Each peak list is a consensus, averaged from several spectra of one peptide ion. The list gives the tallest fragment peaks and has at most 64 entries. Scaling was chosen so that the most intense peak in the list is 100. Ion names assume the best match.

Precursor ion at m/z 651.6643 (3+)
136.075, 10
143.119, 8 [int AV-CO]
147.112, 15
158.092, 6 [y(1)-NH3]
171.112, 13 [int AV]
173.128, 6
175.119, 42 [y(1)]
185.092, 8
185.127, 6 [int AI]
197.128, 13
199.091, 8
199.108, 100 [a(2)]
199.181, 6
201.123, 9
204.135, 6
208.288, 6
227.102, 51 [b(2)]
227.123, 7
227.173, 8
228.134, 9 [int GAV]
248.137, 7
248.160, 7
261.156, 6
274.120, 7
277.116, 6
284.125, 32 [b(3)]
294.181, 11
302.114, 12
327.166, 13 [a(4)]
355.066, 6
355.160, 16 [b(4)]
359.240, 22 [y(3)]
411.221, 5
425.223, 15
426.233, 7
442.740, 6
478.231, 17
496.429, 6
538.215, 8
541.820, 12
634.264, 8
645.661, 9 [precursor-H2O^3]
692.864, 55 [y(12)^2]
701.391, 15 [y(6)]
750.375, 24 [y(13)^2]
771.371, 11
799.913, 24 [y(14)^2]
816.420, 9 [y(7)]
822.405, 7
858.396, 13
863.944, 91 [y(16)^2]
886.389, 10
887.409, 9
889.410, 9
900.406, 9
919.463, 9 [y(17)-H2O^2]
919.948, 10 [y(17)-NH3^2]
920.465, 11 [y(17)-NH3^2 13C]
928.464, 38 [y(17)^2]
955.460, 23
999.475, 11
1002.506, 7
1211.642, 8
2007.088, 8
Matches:
* PEGAVDNGQLRDVNEAIR	99%
Molecular formula: C80H133N27O30
Backbone bonds with an ion: 10 of 17
Protein match: Ketol-acid reductoisomerase (NADP(+)) (ilvC, P05793)
Position in protein: 449-466
Organism: Escherichia coli
Order not fixed by the main ion series: N7-R11, V13-E15, A16-I17

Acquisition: The origin of the sample is Escherichia coli. Precursors were fragmented using HCD.